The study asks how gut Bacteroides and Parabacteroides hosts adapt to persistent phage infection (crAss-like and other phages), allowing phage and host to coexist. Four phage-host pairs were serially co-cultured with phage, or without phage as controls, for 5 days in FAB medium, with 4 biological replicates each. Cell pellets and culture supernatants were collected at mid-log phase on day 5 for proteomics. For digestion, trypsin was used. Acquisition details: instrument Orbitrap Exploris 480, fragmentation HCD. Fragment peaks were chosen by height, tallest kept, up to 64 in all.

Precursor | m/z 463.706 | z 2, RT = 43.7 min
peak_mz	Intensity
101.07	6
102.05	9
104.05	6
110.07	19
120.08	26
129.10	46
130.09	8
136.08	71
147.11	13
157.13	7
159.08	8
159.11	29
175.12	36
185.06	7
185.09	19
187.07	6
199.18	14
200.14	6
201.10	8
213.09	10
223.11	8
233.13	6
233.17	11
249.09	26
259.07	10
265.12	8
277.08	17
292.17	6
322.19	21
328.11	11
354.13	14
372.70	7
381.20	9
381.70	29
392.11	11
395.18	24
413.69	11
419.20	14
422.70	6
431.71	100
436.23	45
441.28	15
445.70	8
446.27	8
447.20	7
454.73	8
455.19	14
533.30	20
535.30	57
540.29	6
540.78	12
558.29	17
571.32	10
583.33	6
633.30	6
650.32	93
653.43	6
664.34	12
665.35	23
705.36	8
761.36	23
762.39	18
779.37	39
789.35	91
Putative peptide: M(+15.99)EDVNFR
Certainty: firm
PTMs: oxidation on M1 | Theoretical neutral mass: 925.3964 Da | Explained intensity: 46% | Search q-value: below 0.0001 | Precursor neutral mass: 925.397 Da | Residues the ladder does not order: none
Interpreted peaks:
ion	m/z
p-CH4SO^2+	431.71
y5	650.32
y4	535.30
y3	436.23
y6	779.37
y1	175.12
a2	249.09
imm(F)	120.08
y6-H2O	761.36
y2	322.19
b2	277.08
p-NH3^2+	455.19
y3-NH3	419.20
b3-CH4SO	328.11
b3	392.11
b2-CH4SO	213.09
b2-H2O	259.07
imm(E)	102.05
imm(M)	104.05
y5-NH3	633.30